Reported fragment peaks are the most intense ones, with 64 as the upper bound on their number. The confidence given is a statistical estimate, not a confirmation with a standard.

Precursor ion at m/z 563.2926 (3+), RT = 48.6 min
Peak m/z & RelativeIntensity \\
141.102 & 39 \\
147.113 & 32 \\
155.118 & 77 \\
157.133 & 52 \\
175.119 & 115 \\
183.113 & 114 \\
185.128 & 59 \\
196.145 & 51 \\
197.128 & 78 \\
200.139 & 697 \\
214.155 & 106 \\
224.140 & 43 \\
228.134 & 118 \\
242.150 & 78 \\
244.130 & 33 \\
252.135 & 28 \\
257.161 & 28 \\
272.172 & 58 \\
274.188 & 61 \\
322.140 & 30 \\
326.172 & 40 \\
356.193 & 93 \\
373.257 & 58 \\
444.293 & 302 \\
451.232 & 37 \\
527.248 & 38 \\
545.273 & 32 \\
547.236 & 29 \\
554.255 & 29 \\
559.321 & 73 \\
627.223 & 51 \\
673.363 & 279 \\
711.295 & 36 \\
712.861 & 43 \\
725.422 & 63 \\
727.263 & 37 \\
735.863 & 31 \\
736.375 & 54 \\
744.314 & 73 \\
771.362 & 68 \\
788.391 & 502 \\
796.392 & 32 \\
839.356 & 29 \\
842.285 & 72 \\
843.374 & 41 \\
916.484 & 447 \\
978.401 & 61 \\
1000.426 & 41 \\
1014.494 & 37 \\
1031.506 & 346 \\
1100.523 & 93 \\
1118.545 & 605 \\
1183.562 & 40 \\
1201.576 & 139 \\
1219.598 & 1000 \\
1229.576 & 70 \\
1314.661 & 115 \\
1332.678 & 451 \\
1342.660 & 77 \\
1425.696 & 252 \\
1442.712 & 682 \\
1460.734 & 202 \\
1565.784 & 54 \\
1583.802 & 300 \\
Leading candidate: NIQLTSDKDNDAVVR
Certainty: very high, 99%
Mods: none; Molecular formula: C69H118N22O27; Bond coverage: 13 of 14; Measured neutral mass: 1686.856 Da
Fragment ions: 175.119 = y1; 274.188 = y2; 373.257 = y3; 444.293 = y4; 559.321 = y5; 673.363 = y6; 788.391 = y7; 916.484 = y8; 1031.506 = y9; 1118.545 = y10; 1219.598 = y11; 1332.678 = y12; 1460.734 = y13; 228.134 = b2; 356.193 = b3; 257.161 = y2-17; 771.362 = y7-17; 1014.494 = y9-17; 1201.576 = y11-18; 1314.661 = y12-18; 200.139 = a2; 214.155 = IQ-28 internal; 242.150 = IQ internal; 244.130 = DK internal

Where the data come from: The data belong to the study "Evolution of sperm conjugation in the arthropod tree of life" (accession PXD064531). Sample details: organism: Cuerna striata; material: spermatostyles (pooled from several males); extract: SDS-PAGE gel slice, in-gel tryptic digest; fraction: gel slice 3. The enzyme used for digestion was trypsin. MS/MS acquired on Orbitrap Fusion Lumos.